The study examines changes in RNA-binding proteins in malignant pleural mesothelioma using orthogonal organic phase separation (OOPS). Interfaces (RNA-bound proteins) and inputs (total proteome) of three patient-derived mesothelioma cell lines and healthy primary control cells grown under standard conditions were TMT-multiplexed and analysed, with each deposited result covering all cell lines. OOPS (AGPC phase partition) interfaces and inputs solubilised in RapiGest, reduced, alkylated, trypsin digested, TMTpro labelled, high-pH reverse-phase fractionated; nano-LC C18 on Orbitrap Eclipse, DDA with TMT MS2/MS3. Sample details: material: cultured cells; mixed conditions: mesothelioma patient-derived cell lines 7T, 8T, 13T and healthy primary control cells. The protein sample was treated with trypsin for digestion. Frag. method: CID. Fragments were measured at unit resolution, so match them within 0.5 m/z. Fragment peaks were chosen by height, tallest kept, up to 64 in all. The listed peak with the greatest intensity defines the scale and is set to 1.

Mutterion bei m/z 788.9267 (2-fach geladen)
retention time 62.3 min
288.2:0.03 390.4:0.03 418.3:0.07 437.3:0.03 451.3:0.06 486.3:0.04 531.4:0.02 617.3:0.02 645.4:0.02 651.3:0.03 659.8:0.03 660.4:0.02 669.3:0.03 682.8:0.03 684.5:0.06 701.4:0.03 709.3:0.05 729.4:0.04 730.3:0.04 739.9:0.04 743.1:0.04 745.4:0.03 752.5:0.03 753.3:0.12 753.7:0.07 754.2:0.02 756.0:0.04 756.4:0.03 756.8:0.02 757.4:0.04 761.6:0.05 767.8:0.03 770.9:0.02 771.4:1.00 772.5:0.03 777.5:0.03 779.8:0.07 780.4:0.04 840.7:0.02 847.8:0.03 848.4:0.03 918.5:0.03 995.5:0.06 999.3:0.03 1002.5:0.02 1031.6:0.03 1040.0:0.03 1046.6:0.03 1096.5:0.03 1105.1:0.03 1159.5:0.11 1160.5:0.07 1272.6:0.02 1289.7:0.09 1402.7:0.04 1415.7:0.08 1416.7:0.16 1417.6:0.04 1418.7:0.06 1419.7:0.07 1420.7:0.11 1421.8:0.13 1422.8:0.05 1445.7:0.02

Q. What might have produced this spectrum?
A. [TMTpro]-LLQEENEELR
P(correct): 99%

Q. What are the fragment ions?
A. y2 +LR (288.2) | y5 +NEE (660.4) | y7 +EE (918.5) | y8 +Q (1046.6) | y9 +L (1159.5) | b1 +[TMTpro]-L (418.3) | b2 +L (531.4) | b6 (1031.6) | b8 +EE (1289.7) | b9 +L (1402.7) | b8-NH3 (1272.6) | a1 (390.4) | b4-NH3 or y6-H2O (771.4)

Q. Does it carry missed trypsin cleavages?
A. The peptide contains none.

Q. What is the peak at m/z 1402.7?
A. m/z 1402.7 is due to b9, that is, the first 9 residues (LLQEENEEL), charge 1+.

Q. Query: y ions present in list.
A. y2, y5, y7, y8 and y9.

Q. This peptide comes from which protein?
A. Tight junction-associated protein 1 (TJAP1, Q5JTD0), residues 44 to 53.